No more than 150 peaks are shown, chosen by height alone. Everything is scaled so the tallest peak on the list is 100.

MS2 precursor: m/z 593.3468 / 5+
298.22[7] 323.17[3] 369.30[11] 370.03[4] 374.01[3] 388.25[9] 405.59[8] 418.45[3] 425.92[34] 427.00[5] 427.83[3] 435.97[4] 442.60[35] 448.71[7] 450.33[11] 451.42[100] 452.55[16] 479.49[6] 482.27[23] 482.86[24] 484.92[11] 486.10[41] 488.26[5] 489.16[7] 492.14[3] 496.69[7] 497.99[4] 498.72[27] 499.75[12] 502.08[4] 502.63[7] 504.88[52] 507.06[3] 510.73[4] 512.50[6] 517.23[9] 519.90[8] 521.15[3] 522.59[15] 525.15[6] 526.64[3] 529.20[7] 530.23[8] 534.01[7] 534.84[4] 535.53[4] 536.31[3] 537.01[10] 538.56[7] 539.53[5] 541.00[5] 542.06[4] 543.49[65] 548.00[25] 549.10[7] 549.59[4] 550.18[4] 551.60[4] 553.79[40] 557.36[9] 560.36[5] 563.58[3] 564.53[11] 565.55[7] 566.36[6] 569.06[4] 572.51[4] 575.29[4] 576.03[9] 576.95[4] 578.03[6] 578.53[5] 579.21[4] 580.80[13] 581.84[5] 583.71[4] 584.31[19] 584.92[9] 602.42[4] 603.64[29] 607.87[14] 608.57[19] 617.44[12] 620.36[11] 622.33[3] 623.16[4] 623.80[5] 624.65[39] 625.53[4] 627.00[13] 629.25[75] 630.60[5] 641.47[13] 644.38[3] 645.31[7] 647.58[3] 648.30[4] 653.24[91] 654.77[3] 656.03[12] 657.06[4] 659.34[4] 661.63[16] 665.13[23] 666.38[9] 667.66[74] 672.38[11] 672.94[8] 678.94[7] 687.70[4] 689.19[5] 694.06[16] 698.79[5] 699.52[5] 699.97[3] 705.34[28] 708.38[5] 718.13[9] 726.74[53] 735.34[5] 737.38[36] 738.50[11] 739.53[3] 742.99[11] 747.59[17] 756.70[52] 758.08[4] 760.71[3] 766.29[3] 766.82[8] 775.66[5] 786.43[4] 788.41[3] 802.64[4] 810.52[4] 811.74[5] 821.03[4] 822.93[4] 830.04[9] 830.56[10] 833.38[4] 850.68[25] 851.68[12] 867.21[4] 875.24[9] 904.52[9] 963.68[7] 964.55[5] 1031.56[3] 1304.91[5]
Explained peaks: {"451.42": "y1 +K[TMTpro]", "442.60": "y2^2+ +K[TMTpro]", "486.10": "y3^2+ +S", "543.49": "y4^2+ +D", "756.70": "y8^2+", "830.04": "y9^2+ +F", "553.79": "y9^3+", "667.66": "y12^3+ +NQV", "705.34": "y13^3+ +I", "742.99": "y14^3+ +L", "737.38": "b4", "850.68": "b5 +L", "425.92": "b5^2+", "963.68": "b6 +I", "1304.91": "b9 +NQV", "653.24": "b9^2+", "726.74": "b10^2+ +F", "875.24": "b13^2+ +PAE", "452.55": "y1 isotope", "738.50": "b4 isotope", "851.68": "b5 isotope", "964.55": "b6 isotope"}
Ranking:
#1 [TMTpro]-TFLALINQVFPAEEDSK[TMTpro]K[TMTpro] 0.99
Mods: a TMTpro tag on the N-terminus, a TMTpro tag on K17 and a TMTpro tag on K18; Theoretical neutral mass: 2961.6997 Da; Precursor mass error: -0.7 ppm; Cleavages seen: 10 of 17; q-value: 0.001; From protein: Unconventional myosin-VI (Myo6, Q64331); Residues: 40-57; Precursor neutral mass: 2961.698 Da

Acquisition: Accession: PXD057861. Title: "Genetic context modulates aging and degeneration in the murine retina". Taxon: Mus musculus. Sample conditions: material: retina; mixed conditions: nine mouse strains at 4, 12 and 18 months, both sexes, plus pooled carrier channel. enzyme=trypsin. Instrument: Orbitrap Eclipse, CID. MS2 resolution: low (0.5 m/z tolerance).